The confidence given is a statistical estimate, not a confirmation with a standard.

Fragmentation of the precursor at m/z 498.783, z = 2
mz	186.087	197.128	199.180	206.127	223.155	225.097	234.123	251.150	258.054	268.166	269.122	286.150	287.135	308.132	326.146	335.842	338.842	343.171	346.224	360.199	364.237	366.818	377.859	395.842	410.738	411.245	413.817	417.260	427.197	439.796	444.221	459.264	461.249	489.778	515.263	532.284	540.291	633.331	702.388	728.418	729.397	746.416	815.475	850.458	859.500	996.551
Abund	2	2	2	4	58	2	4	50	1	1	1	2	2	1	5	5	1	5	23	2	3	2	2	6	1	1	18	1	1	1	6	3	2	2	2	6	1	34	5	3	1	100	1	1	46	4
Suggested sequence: HLITATGQR, 99%
Mods: none | Share of listed intensity explained: 81% | Backbone bonds with an ion: 6 of 8 | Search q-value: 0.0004 | Protein: T cell receptor beta variable 9 (TRBV9, A0A0B4J1U6) | Residues: 29-37 | Protein's organism: Homo sapiens
Interpreted peaks: int GQ (186.087); a2 (223.155); b2 (251.150); int TGQ-H2O (269.122); y2-NH3 (286.150); int TGQ (287.135); y3-NH3 (343.171); b3-H2O (346.224); y3 (360.199); b3 (364.237); y4-NH3 (444.221); y4 (461.249); parent-H2O 2+ (489.778); y5-NH3 (515.263); y5 (532.284); y6 (633.331); y7 (746.416); y8 (859.500)

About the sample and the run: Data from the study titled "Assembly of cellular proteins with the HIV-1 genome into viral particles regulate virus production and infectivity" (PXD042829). The sample analysed here came from Homo sapiens. Recorded for this sample: strain: SupT1; material: Flag immunoprecipitate from cell lysate. Digest: trypsin. What were the spectra measured on? Q Exactive. Charge deconvolution was applied to those fragments whose charge was readable.